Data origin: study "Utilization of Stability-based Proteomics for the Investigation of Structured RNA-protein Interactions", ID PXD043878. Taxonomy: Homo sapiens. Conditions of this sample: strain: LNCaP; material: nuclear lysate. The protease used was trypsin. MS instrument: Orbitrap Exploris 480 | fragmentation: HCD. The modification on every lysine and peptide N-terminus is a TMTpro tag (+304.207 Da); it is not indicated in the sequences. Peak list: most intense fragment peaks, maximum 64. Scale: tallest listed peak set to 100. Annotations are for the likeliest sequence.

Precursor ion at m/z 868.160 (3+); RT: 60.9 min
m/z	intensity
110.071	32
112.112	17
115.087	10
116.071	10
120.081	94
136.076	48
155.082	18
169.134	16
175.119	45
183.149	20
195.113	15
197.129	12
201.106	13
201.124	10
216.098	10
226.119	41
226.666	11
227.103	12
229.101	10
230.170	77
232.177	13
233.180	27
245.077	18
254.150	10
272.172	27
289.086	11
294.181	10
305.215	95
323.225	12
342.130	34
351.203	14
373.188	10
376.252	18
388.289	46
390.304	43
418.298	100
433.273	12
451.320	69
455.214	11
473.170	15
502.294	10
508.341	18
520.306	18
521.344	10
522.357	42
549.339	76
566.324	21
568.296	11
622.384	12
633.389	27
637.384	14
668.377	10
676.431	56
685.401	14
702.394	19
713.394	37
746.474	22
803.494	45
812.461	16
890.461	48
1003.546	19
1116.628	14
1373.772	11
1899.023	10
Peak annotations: 451.320 (y(1) +K); 522.357 (y(2) +A); 637.384 (y(3) +D); 1373.772 (y(7)); 418.298 (b(1) +I); 549.339 (b(2) +M); 890.461 (b(5) +PED); 1003.546 (b(6) +I); 1116.628 (b(7) +I); 390.304 (a(1)); 521.344 (a(2)); 342.130 (internal PED); 455.214 (internal PEDI); 473.170 (internal MPED); 568.296 (internal PEDII); 305.215 (intact tag)
What it could be:
* IMPEDIIINCSKDAK: 99%
Modifications: only the fixed ones | Calculated monoisotopic mass: 2601.4692 Da | Share of listed intensity explained: 36% | Bond coverage: 9 of 14 | Protein: DNA topoisomerase 1 (TOP1, P11387) | Position in protein: 377-391 | Taxon: Homo sapiens | Order taken from the database: P3-D5, N9-K12